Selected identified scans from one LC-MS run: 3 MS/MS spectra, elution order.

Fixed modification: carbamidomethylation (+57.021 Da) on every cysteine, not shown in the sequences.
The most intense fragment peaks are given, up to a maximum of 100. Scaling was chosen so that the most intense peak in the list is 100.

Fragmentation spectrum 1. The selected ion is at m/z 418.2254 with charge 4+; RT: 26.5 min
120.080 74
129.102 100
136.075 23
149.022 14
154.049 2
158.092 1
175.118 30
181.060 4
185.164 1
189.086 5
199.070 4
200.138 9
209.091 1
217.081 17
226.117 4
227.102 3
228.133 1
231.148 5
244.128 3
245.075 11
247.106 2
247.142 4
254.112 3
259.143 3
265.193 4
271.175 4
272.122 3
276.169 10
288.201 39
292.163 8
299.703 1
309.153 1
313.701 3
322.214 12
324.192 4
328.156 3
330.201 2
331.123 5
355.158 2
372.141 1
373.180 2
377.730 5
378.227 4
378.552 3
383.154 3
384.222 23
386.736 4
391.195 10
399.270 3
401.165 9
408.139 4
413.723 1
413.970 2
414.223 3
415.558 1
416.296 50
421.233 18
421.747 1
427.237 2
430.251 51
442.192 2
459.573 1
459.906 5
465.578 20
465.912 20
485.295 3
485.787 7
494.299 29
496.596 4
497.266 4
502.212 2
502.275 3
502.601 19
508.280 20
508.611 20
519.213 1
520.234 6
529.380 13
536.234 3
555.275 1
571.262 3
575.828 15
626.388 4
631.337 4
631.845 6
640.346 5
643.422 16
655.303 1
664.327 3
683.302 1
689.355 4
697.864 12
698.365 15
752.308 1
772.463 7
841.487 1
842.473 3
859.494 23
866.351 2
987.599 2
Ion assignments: {"y1 +R": 175.118, "y2 +L": 288.201, "y3 +K": 416.296, "y4 +I": 529.380, "y4++": 265.193, "y5 +N": 643.422, "y5++": 322.214, "y6 +E": 772.463, "y6++": 386.736, "y7 +S": 859.494, "y7++": 430.251, "y8++ +K": 494.299, "y9++ +Y": 575.828, "y9+++": 384.222, "y10++ +E": 640.346, "y10+++": 427.237, "y11++ +D": 697.864, "y11+++": 465.578, "y12+++ +K": 508.280, "b2 +FK": 276.169, "b3 +D": 391.195, "b4 +E": 520.234, "b5 +Y": 683.302, "b9++": 571.262, "y1-NH3": 158.092, "y2-NH3": 271.175, "y3-NH3": 399.270, "y3-NH3++": 200.138, "y5-NH3++": 313.701, "y6-H2O++": 377.730, "y7-H2O": 841.487, "y7-NH3": 842.473, "y8-H2O++": 485.295, "y8-NH3++": 485.787, "y11-NH3++": 689.355, "b2-NH3": 259.143, "a5": 655.303, "prec-H2O++++": 413.723, "prec-NH3++++": 413.970, "int SE-CO": 189.086, "int SE-H2O": 199.070, "int SE": 217.081, "int NI": 228.133, "int KD": 244.128, "int DE": 245.075, "int YK": 292.163, "int SEN": 331.123, "int DEY": 408.139, "int KDEY": 536.234, "F immonium": 120.080, "Y immonium": 136.075, "prec-NH3++++ 13C": 414.223, "y11+++ 13C": 465.912, "y12+++ 13C": 508.611, "y11++ 13C": 698.365}
Matches:
1. FKDEYKSENIKLR (very strong)
Chemical formula: C75H120N20O23
Precursor mass error: -6.6 ppm
Share of listed intensity explained: 71%
Bond coverage: 12 of 12
Neutral mass: 1668.872 Da

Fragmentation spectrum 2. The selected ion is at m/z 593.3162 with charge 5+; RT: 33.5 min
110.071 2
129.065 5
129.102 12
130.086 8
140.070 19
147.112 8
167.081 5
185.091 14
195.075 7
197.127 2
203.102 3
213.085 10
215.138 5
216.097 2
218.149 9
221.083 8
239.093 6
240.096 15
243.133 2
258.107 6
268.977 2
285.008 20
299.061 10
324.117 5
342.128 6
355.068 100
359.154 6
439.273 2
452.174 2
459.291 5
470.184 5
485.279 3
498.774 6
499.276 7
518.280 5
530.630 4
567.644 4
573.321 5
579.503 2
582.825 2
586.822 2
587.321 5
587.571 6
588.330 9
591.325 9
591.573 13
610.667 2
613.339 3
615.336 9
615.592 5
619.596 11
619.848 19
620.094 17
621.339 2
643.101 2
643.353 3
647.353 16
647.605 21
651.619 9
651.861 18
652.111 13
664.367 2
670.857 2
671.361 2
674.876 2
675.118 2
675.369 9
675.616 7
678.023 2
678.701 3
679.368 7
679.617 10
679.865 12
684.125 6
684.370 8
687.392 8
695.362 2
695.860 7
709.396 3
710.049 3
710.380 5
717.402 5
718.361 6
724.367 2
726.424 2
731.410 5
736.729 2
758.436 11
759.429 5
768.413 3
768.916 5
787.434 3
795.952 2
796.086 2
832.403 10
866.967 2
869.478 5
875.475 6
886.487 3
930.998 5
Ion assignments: {"y1 +K": 147.112, "y2 +A": 218.149, "y4 +QI": 459.291, "y5 +E": 588.330, "y6 +V": 687.392, "y7 +A": 758.436, "y8 +Q": 886.487, "y13++": 768.413, "y15++ +TL": 875.475, "y17+++ +LQ": 664.367, "y1-H2O": 129.102, "y1-NH3": 130.086, "y8-NH3": 869.478, "y9-H2O++": 498.774, "y12-H2O++": 695.362, "y12-NH3++": 695.860, "y15-NH3++": 866.967, "y16-NH3++": 930.998, "b2-H2O": 213.085, "b3-H2O": 342.128, "b4-H2O": 470.184, "a2": 203.102, "H immonium": 110.071, "y9-H2O++ 13C": 499.276}
Matches:
1. ETEQLRSQLQTLKQQHQQAVEQIAK (strong)
Chemical formula: C125H212N40O43
Precursor mass error: -6.3 ppm
Share of listed intensity explained: 20%
Bond coverage: 10 of 24
Neutral mass: 2961.545 Da

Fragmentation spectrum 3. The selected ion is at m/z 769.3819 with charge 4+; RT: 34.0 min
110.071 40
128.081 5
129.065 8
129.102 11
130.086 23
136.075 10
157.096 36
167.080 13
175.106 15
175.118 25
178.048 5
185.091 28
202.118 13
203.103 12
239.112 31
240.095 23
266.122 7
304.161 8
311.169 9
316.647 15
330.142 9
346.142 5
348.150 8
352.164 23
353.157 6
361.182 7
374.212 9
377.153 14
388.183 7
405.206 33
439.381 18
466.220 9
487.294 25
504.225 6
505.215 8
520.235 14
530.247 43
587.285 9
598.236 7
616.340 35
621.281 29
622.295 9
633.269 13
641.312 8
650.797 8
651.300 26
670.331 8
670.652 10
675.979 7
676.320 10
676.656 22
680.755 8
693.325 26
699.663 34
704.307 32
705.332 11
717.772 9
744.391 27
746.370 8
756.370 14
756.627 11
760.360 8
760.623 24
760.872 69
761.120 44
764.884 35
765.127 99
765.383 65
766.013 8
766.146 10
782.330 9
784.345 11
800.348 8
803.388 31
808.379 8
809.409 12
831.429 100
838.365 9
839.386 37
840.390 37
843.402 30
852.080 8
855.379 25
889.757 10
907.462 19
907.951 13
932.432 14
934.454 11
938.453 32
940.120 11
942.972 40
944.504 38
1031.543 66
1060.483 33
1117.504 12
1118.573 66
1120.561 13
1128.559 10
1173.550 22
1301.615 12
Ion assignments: {"y1 +R": 175.118, "y3 +QA": 374.212, "y4 +L": 487.294, "y5 +E": 616.340, "y6 +Q": 744.391, "y7 +S": 831.429, "y8 +L": 944.504, "y9 +S": 1031.543, "y10 +S": 1118.573, "y15++": 843.402, "y16++ +K": 907.462, "y17++ +A": 942.972, "y12-NH3++": 670.331, "y17-NH3++": 934.454, "b2-H2O": 239.112, "b2-NH3": 240.095, "b3-NH3": 377.153, "b4-H2O": 504.225, "b4-NH3": 505.215, "b5-NH3": 633.269, "b5-H2O++": 316.647, "b6-NH3": 704.307, "b6-H2O++": 352.164, "b7-NH3": 803.388, "b8-NH3": 932.432, "b8-H2O++": 466.220, "b9-NH3": 1060.483, "b9-H2O++": 530.247, "b10-NH3": 1173.550, "b10-NH3++": 587.285, "prec-H2O++++": 764.884, "prec-NH3++++": 765.127, "int QH": 266.122, "H immonium": 110.071, "prec-NH3++++ 13C": 765.383}
Matches:
1. QQHQQAVEQIAKAEETHSSLSQELQAR (strong)
Chemical formula: C127H208N42O47
Precursor mass error: -6.2 ppm
Share of listed intensity explained: 52%
Bond coverage: 12 of 26
Neutral mass: 3073.498 Da

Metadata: The sample was prepared from Homo sapiens. Protease: trypsin. Which fragmentation method? HCD.